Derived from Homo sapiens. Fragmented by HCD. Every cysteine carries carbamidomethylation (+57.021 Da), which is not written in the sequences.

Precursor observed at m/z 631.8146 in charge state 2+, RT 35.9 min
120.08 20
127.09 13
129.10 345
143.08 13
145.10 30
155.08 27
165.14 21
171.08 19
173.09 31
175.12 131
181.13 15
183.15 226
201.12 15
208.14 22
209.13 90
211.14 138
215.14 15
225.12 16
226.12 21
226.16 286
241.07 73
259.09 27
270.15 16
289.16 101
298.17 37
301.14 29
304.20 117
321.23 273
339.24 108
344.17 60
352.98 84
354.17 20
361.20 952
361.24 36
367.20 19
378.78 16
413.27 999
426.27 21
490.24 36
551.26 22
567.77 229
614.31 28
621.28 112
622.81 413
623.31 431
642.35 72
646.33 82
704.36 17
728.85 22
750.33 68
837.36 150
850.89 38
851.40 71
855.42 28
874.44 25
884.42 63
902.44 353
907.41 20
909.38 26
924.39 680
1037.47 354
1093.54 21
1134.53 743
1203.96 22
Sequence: KPLSSEMEWR (confidence 99%)
Molecular formula: C55H87N15O17S; Calculated monoisotopic mass: 1261.6125 Da; Share of listed intensity explained: 71%; Bonds covered: 9 of 9; Protein's organism: Homo sapiens
Peak annotations: y1 175.12 | PL-CO internal 183.15 | LS internal 201.12 | b2-H2O 208.14 | b2-NH3 209.13 | PL internal 211.14 | b2 226.16 | PLS internal 298.17 | b3-H2O 321.23 | b3 339.24 | y2-NH3 344.17 | y2 361.20 | b4 426.27 | y3 490.24 | y9(2+) 567.77 | y4 621.28 | p-H2O(2+) 622.81 | p-NH3(2+) 623.31 | b6 642.35 | y5 750.33 | y6 837.36 | a8 874.44 | b8-H2O 884.42 | b8 902.44 | y7 924.39 | y8 1037.47 | y9 1134.53